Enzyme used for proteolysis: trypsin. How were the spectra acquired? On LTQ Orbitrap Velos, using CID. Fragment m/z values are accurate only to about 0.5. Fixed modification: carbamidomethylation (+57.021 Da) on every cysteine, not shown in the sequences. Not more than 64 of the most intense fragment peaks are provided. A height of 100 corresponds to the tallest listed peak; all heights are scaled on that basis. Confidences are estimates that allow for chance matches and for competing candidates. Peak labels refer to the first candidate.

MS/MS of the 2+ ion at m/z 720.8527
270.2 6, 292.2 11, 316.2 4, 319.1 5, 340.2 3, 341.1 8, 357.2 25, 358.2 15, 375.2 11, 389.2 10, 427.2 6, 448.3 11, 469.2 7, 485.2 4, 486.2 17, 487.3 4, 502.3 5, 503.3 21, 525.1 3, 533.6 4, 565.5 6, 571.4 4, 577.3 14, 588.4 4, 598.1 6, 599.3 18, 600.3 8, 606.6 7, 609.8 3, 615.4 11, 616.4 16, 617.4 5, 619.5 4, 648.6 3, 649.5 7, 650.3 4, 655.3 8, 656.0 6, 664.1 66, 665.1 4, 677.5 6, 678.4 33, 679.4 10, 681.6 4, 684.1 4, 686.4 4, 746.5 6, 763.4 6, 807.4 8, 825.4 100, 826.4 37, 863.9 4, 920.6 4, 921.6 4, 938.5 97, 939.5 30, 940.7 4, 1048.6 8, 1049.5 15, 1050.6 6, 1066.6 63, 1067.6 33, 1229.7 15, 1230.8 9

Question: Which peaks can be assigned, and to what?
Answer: 319.1 [y3], 357.2 [b3-H2O], 375.2 [b3], 448.3 [y4], 485.2 [b4-H2O], 486.2 [b4-NH3], 487.3 [b4-NH3 13C], 503.3 [b4], 577.3 [y5], 588.4 [a5], 599.3 [b5-NH3], 600.3 [b5-NH3 13C], 615.4 [y10++], 616.4 [b5], 617.4 [b5 13C], 664.1 [y11++], 678.4 [y6], 679.4 [y6 13C], 746.5 [b6-NH3], 763.4 [b6], 807.4 [y7-H2O], 825.4 [y7], 826.4 [y7 13C], 920.6 [y8-H2O], 921.6 [y8-NH3], 938.5 [y8], 939.5 [y8 13C], 1048.6 [y9-H2O], 1049.5 [y9-NH3], 1050.6 [y9-NH3 13C], 1066.6 [y9], 1067.6 [y9 13C], 1229.7 [y10], 1230.8 [y10 13C]

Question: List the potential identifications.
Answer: NPYQIFTEEATK (prob. 99%)

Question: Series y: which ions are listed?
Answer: y3, y4, y5, y6, y7, y8, y9, y10 and y11.

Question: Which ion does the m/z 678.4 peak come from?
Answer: It is y6 at m/z 678.4: the last 6 residues (TEEATK), charge 1+.

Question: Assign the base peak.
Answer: m/z 825.4 = y7; the last 7 residues (FTEEATK), charge 1+.

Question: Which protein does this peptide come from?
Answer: Protein translocase subunit SecA (secA, Q601A7, Mesomycoplasma hyopneumoniae), residues 746 to 757.